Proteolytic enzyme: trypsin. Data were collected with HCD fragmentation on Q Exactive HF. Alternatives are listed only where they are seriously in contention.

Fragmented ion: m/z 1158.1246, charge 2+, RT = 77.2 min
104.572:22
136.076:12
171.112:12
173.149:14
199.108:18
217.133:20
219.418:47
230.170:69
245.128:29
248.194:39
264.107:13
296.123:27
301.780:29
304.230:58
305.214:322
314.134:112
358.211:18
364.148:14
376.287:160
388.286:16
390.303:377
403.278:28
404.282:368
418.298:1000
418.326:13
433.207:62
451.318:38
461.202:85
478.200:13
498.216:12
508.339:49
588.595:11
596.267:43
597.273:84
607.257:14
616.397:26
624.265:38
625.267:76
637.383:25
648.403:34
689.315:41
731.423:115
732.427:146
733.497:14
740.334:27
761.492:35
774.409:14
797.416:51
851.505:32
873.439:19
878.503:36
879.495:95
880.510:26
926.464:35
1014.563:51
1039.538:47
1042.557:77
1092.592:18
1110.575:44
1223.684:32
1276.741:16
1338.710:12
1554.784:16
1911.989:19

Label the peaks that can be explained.
b1 404.282; cleaved tag 305.214; a1 376.287; y4 797.416; y2 508.339; y6 1039.538; y7 1110.575; internal-PFISED 689.315; y1 451.318; b4 761.492; y5 926.464; b3 648.403; y8 1223.684; y3 637.383; y14 1911.989; internal-PFI 358.211; b7 1092.592; y11 1554.784; a4 733.497; y9 1338.710

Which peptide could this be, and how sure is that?
(tmtpro)-VPFISEDIALEC(cam)EGK(tmtpro) [99%]

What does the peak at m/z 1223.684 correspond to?
The signal at m/z 1223.684 is annotated y8: the last 8 residues (IALECEGK), charge 1+.